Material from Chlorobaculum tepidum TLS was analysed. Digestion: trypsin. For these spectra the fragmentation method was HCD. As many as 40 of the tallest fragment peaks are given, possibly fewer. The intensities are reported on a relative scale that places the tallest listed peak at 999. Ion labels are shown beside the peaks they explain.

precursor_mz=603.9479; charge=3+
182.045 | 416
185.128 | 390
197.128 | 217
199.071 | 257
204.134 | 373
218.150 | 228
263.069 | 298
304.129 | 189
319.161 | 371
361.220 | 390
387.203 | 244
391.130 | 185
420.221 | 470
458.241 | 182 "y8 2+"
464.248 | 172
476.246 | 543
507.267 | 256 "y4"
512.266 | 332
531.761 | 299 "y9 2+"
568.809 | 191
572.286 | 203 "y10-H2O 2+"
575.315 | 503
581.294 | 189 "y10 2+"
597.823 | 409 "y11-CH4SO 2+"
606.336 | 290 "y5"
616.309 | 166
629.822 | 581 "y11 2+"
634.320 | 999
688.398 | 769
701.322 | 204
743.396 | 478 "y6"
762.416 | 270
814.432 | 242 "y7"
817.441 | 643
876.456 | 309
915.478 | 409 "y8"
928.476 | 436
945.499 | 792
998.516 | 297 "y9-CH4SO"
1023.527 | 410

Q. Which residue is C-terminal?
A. The residue is arginine (R).

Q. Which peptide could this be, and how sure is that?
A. EGYSDPVM[Oxidation]TAHVFNAR, almost certain
Another precursor seems to contribute: DM[Oxidation]QELVDSVR (2+, m/z 604.28): b2 at 263.07; y3 at 361.22; b3 at 391.13; y4 at 476.25; y5 at 575.32; y6 at 688.40; y7 at 817.44; y8 at 945.50